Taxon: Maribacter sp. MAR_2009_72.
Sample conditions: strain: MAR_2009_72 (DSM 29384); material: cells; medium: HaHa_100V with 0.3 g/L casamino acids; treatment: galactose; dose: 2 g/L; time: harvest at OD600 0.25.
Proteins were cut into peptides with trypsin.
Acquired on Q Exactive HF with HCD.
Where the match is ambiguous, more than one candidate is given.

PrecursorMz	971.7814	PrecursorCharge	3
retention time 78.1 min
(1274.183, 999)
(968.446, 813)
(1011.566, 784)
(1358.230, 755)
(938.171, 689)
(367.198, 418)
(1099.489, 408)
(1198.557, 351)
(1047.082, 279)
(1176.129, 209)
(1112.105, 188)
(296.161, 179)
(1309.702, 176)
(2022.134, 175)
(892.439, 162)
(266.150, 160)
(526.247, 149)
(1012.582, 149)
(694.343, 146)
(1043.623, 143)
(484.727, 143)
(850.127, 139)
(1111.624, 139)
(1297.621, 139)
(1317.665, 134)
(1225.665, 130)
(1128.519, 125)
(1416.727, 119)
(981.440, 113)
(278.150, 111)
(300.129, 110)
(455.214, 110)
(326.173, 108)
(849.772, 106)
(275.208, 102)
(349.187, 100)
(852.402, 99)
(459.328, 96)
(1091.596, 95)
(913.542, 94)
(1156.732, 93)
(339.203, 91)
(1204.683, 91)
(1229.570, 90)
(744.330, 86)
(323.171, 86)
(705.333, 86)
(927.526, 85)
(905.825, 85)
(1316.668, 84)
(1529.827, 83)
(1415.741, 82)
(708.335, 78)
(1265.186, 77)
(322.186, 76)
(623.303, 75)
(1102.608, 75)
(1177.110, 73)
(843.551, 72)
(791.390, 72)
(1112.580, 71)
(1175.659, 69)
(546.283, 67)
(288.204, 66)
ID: SGFYHLFEFTSNGEVVMPYEQEFR
ID confidence: 99%
Mods: none
Molecular formula: C135H185N31O40S
Monoisotopic mass: 2912.3116 Da
Mass error: +3.7 ppm
Measured neutral mass: 2912.322 Da
Matched peaks: 322.186: y2, 708.335: y5, 968.446: y7, 484.727: y7++, 1099.489: y8, 1198.557: y9, 1297.621: y10, 705.333: b6, 852.402: b7, 981.440: b8, 1128.519: b9, 1229.570: b10, 744.330: b13++